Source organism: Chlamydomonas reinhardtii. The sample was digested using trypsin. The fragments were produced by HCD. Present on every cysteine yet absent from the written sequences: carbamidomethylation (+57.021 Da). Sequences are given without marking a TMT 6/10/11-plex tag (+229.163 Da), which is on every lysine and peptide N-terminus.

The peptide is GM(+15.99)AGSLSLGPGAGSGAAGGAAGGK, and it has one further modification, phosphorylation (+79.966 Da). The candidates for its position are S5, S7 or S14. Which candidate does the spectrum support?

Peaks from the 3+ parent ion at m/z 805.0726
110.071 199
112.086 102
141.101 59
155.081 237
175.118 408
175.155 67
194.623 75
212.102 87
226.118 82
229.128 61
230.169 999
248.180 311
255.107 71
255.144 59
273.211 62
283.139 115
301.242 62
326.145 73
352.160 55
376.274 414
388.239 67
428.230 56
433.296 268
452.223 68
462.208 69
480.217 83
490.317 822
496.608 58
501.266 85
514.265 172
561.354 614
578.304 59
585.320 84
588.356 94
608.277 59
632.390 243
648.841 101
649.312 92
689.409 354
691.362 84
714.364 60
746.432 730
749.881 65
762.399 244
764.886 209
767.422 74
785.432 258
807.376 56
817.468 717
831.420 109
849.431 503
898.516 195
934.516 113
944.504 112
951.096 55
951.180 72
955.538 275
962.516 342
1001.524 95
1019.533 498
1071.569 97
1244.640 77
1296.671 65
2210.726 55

The site is S14: GM(+15.99)AGSLSLGPGAGS(+79.97)GAAGGAAGGK. S14 fits b7 at 849.431, b8 at 962.516 and b9 at 1019.533; the alternative, S7, fails to. The fragment evidence, b7 at 849.431, b8 at 962.516 and b9 at 1019.533, agrees with S14 but not with S5.

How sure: 99%
What each peak is:
int(GP)	155.081
int(GPG)	212.102
int(PGA)	226.118
intact tag	230.169
int(GPGA)	283.139
y1	376.274
y2	433.296
y3	490.317
y4	561.354
b5-64	585.320
y5	632.390
y15-98(2+)	648.841
b5	649.312
y6	689.409
y7	746.432
b6	762.399
b7-64	785.432
y8	817.468
b7-18	831.420
b7	849.431
b8-64	898.516
a8	934.516
b8-18	944.504
b9-64	955.538
b8	962.516
b9-18	1001.524
b9	1019.533
y12-98	1071.569
b12	1244.640
y15-98	1296.671